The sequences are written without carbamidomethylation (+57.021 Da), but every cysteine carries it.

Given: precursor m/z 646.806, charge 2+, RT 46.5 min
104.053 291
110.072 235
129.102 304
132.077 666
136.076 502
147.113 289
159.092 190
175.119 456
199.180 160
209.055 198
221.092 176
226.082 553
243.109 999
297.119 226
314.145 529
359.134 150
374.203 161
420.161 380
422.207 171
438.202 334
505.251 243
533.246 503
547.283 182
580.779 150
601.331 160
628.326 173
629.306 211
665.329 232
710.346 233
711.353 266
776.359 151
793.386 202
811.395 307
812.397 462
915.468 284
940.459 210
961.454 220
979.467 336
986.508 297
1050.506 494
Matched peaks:
m/z 104.053: imm M
m/z 129.102: y1-H2O
m/z 147.113: y1
m/z 159.092: imm W
m/z 226.082: b2-NH3
m/z 243.109: b2
m/z 297.119: b3-NH3
m/z 314.145: b3
m/z 374.203: y4-CH4SO
m/z 438.202: y4
m/z 580.779: y10-H2O^2+
m/z 601.331: y6-CH4SO
m/z 665.329: y6
m/z 776.359: y7-NH3
m/z 793.386: y7
m/z 915.468: y8-CH4SO
m/z 961.454: y8-H2O
m/z 979.467: y8
m/z 986.508: y9-CH4SO
m/z 1050.506: y9
Peptide call: NQAWQNIGSM(+15.99)K 99%
Mods: oxidation on M10; Chemical formula: C54H85N17O18S; Calculated monoisotopic mass: 1291.5979 Da; Explained intensity: 52%; Source protein: Outer membrane protein (PBR_0332, D8DXY3); Residues: 755-765; Neutral mass: 1291.597 Da; Order not fixed by the main ion series: N1-Q2, N6-I7, G8-M10

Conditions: Organism: Segatella baroniae B14. Recorded for this sample: strain: B14; material: cells; medium: M2-B. The digestion used trypsin. Peptides were fragmented with HCD and the spectra were recorded on Q Exactive HF.